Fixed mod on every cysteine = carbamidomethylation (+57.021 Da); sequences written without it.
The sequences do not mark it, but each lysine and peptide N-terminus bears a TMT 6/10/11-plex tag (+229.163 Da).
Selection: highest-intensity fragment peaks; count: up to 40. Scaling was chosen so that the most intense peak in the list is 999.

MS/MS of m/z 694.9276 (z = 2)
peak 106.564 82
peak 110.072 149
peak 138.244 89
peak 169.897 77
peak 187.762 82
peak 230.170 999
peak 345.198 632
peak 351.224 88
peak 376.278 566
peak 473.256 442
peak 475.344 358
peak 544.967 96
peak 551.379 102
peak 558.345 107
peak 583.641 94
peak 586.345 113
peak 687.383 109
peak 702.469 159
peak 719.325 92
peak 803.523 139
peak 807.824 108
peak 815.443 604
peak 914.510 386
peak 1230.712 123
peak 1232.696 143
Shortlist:
- DQLTQVVK 0.99
Chemical formula: C56[13C]8H111N13[15N]2O18
Theoretical neutral mass: 1387.8441 Da
Bond coverage: 7 of 7
From protein: Dual specificity mitogen-activated protein kinase kinase 4 (MAP2K4, P45985)
Position in protein: 315-322
Organism: Homo sapiens
Precursor neutral mass: 1387.841 Da
Peptide ends: one end was not made by the enzyme
Annotated peaks: 230.170 (whole tag) | 345.198 (b1) | 376.278 (y1) | 473.256 (b2) | 475.344 (y2) | 558.345 (a3) | 586.345 (b3) | 687.383 (b4) | 702.469 (y4) | 803.523 (y5) | 815.443 (b5) | 914.510 (b6)

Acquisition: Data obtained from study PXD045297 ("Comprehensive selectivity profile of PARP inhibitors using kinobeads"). Sample source (organism): Homo sapiens. Recorded for this sample: material: lysate mix of HEK293, K-562, HepG2 cells and placenta; method: kinobeads pull-down, TMT labelled. Digestion was done with trypsin.